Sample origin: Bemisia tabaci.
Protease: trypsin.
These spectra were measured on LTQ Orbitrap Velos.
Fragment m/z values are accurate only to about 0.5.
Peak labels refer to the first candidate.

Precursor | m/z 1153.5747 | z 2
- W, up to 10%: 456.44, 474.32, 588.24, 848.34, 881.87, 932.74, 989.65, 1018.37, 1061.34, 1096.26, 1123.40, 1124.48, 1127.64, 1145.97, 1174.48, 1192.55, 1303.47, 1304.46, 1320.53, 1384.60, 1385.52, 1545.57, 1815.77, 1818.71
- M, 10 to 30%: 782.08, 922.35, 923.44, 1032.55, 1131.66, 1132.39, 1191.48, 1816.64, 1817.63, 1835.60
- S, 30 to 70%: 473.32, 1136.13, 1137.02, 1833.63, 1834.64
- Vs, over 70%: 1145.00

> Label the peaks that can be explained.
473.32 y4 | 588.24 y5 | 922.35 y8 | 1191.48 y10 | 1320.53 y11 | 782.08 y13^2+ | 881.87 y15^2+ | 1032.55 y18^2+ | 1384.60 b12 | 1833.63 b16 | 848.34 y7-17 | 1061.34 y9-17 | 1174.48 y10-17 | 1303.47 y11-17 | 1545.57 y13-17 | 1815.77 b16-18 | 1816.64 b16-17 | 474.32 y4 isotope | 923.44 y8 isotope | 1192.55 y10 isotope | 1304.46 y11-17 isotope | 1385.52 b12 isotope | 1817.63 b16-17 isotope | 1834.64 b16 isotope

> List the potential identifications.
NQSLTAELEEIRGNYDNALR (secure)

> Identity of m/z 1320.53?
The signal at m/z 1320.53 is annotated y11: the last 11 residues (EIRGNYDNALR), charge 1+.

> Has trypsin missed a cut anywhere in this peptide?
Cleavage was missed after R12, for a total of 1.

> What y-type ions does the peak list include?
y4, y5, y8, y10, y11, y13, y15 and y18.

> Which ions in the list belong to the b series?
b12 and b16.